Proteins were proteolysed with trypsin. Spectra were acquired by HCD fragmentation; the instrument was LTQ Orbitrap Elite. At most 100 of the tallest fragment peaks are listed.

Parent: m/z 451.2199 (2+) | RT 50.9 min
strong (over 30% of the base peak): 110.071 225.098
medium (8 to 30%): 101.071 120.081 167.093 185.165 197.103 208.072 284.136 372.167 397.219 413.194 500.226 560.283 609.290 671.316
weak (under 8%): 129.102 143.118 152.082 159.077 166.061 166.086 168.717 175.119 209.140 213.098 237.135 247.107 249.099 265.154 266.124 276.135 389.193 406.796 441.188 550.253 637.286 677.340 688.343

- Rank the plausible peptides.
  SHFQHVF
Reliability: very likely, 95%

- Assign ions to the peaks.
  166.086 [y1], 265.154 [y2], 677.340 [y5], 225.098 [b2], 372.167 [b3], 500.226 [b4], 637.286 [b5], 197.103 [a2], 609.290 [a5], 209.140 [int(HV-CO)], 237.135 [int(HV)], 266.124 [int(QH)], 276.135 [int(FQ)], 413.194 [int(HFQ)], 550.253 [int(HFQH)], 101.071 [Q immonium], 110.071 [H immonium], 120.081 [F immonium]

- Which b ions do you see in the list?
  b2, b3, b4 and b5.

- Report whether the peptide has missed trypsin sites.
  It has none.

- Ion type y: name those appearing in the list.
  y1, y2 and y5.